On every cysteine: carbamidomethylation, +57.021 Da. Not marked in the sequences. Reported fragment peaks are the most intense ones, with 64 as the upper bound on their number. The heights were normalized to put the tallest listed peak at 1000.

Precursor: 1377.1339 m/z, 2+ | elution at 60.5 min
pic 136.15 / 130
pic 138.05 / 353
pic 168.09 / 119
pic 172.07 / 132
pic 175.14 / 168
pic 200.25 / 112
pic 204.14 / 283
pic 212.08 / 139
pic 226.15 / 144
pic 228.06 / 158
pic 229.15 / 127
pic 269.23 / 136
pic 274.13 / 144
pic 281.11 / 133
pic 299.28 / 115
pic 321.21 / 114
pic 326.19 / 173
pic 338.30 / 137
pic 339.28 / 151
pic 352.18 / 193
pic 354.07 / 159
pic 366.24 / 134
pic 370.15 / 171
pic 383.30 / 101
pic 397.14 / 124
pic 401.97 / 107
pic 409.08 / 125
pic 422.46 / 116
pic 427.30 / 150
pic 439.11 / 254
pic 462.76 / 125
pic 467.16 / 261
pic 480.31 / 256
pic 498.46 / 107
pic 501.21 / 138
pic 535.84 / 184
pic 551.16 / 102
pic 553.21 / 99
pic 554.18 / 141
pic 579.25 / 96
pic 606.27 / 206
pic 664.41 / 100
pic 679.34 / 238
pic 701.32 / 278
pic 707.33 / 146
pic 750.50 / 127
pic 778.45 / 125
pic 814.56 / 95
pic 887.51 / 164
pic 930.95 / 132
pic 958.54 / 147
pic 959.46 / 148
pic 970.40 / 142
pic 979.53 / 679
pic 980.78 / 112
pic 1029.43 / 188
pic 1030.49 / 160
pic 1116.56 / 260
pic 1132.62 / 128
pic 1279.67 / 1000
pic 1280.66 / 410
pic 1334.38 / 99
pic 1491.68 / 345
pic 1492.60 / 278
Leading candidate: QVATGGGPGAPPGSQPDYSAAWAEYYR, secure, 99%
Modifications: none
Elemental formula: C123H173N33O40
Theoretical neutral mass: 2752.2518 Da
Mass error: +0.5 ppm
Bonds covered: 14 of 26
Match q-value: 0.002
Protein match: Far upstream element-binding protein 2 (KHSRP, Q92945)
Location: 657-683
Organism: Homo sapiens
Order not shown by the fragments: Q1-V2, T4-A10, P12-Q15, P16-D17, A23-E24
Annotation:
- 1279.67: y10
- 979.53: y17^2
- 1280.66: y10 iso1
- 1491.68: y12
- 701.32: y5
- 1492.60: y12 iso1
- 1116.56: y9
- 439.11: b5-H2O
- 1029.43: y8
- 175.14: y1
- 887.51: y6
- 228.06: b2
- 958.54: y7
- 707.33: b9-H2O
- 554.18: b7-NH3
- 501.21: y3
- 338.30: y2
- 281.11: b3-H2O
- 930.95: y16^2
- 136.15: Y immonium
- 778.45: b10-H2O
- 299.28: b3
- 321.21: y2-NH3
- 200.25: a2
- 383.30: b4-NH3
- 553.21: b7-H2O

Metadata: This sample is of Homo sapiens origin. Sample details: run type: fraction series; strain: HCCLM3; material: cultured cells; health: hepatocellular carcinoma; medium: DMEM with 10% fetal bovine serum; extract: whole-cell lysate tryptic peptides, high-pH reversed-phase fractionated; fraction: 4. Cleaved with trypsin. Tandem mass spectra were obtained on Q Exactive HF by means of HCD fragmentation. MS2 resolution: low (0.5 m/z tolerance).